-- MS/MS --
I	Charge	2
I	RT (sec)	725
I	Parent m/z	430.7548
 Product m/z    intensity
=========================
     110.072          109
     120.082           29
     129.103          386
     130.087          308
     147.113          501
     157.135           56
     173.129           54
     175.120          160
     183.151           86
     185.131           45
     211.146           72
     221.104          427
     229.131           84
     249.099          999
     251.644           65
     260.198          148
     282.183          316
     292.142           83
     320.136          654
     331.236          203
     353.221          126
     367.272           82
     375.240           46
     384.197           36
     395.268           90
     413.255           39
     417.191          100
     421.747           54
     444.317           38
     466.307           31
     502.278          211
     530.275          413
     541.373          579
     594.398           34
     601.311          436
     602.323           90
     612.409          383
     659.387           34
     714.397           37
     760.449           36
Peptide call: [Glu->pyro-Glu]-EHAPIAIK
Match confidence: strong
Mods: cyclisation to pyroglutamate on the N-terminus; Calculated monoisotopic mass: 859.4916 Da; Error: +4.0 ppm; Measured neutral mass: 859.495 Da
Explained peaks: y1 (147.113), y2 (260.198), y3 (331.236), y4 (444.317), y5 (541.373), y6 (612.409), y7(2+) (375.240), b2 (249.099), b3 (320.136), b4 (417.191), b5 (530.275), b6 (601.311), b7 (714.397), y1-H2O (129.103), y1-NH3 (130.087), a2 (221.104), a3 (292.142), a5 (502.278), precursor-H2O(2+) (421.747), internal-IA-CO (157.135), internal-PI-CO (183.151), internal-IA (185.131), internal-PI (211.146), internal-API (282.183), internal-APIA (353.221), internal-PIAI (395.268), imm. H (110.072)

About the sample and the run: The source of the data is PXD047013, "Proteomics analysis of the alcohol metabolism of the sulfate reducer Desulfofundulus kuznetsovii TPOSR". Source species: Desulfofundulus sp. TPOSR. Conditions of this sample: strain: TPOSR (DSM 110707); genome: GCF_011393055.1; material: cells; treatment: lactate (20 mM) as electron donor; time: mid-exponential phase. Cleavage enzyme: trypsin. The spectra come from Orbitrap Exploris 480, and fragmentation was by HCD.